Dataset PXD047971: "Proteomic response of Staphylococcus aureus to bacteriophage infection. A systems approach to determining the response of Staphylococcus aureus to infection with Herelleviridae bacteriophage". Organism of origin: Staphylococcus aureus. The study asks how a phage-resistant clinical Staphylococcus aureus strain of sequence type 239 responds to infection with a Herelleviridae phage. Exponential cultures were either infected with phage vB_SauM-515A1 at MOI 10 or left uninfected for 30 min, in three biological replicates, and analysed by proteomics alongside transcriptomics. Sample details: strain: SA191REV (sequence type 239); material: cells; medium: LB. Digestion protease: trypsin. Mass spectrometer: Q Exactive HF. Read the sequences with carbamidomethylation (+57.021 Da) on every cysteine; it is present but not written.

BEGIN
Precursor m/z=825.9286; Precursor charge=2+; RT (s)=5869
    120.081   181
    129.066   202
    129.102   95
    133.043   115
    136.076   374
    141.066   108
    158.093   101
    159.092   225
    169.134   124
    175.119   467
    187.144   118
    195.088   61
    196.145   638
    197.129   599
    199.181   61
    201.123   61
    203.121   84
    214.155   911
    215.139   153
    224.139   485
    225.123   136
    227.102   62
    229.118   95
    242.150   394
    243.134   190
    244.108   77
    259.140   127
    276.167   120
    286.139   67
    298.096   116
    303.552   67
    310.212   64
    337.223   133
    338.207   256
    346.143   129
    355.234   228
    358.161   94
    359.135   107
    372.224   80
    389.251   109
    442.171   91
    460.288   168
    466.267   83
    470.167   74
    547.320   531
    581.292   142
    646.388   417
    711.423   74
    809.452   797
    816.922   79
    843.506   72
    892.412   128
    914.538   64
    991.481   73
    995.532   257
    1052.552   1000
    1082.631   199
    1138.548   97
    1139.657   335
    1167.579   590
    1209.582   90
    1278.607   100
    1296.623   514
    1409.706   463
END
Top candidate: QLLEDGWYVSALTR
Est. probability: 99%
Molecular formula: C75H115N19O23
Error: +0.8 ppm
Intensity explained: 75%
Bond coverage: 12 of 13
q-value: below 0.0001
Precursor neutral mass: 1649.843 Da
Fragment annotation: [(1052.552, "y9"), (214.155, "a2"), (809.452, "y7"), (197.129, "int LT-H2O"), (1167.579, "y10"), (547.320, "y5"), (1296.623, "y11"), (224.139, "b2-H2O"), (175.119, "y1"), (1409.706, "y12"), (646.388, "y6"), (242.150, "b2"), (136.076, "immonium Y"), (995.532, "y8"), (338.207, "b3-NH3"), (355.234, "b3"), (159.092, "immonium W"), (243.134, "int LE"), (460.288, "y4"), (215.139, "int LT"), (581.292, "b5-H2O"), (225.123, "b2-NH3"), (337.223, "b3-H2O"), (259.140, "y2-NH3"), (276.167, "y2"), (187.144, "int LT-CO"), (389.251, "y3"), (359.135, "int DGW"), (158.093, "y1-NH3"), (1278.607, "y11-H2O"), (358.161, "int LED"), (466.267, "b4-H2O"), (372.224, "y3-NH3"), (816.922, "parent-H2O(2+)"), (244.108, "int GW")]